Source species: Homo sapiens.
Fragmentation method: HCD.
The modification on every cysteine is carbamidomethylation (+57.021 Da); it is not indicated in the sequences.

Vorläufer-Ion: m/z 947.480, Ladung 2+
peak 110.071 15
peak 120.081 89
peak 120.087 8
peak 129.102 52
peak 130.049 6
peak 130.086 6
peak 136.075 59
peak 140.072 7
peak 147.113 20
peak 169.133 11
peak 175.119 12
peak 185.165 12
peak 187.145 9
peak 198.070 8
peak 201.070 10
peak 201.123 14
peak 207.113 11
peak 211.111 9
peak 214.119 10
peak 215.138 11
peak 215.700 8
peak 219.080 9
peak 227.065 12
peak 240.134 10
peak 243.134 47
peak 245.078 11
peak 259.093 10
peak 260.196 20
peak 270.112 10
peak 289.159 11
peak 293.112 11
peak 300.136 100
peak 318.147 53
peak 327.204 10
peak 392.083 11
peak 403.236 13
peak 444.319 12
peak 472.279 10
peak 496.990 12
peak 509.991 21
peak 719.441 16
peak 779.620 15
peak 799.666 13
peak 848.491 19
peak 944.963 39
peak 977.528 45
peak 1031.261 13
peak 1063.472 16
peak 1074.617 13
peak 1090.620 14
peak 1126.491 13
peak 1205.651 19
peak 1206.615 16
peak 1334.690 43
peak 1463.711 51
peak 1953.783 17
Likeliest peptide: MSVIEEDLEEFQLALK (confidence 0.99)
PTMs: none
Molecular formula: C84H136N18O29S
Backbone bonds with an ion: 12 of 15
From protein: N-terminal EF-hand calcium-binding protein 1 (NECAB1, Q8N987)
Position in protein: 258-273
Neutral mass: 1892.945 Da
What each peak is: [(300.136, "b3-H2O"), (120.081, "imm F"), (318.147, "b3"), (129.102, "y1-H2O"), (1463.711, "y12"), (243.134, "int(IE)"), (977.528, "y8"), (1334.690, "y11"), (147.113, "y1"), (260.196, "y2"), (1205.651, "y10"), (848.491, "y7"), (719.441, "y6"), (1090.620, "y9"), (444.319, "y4"), (227.065, "int(ED-H2O)"), (215.138, "int(IE-CO)"), (245.078, "int(ED)"), (201.070, "b2-H2O"), (259.093, "int(EE)"), (219.080, "b2"), (130.086, "y1-NH3")]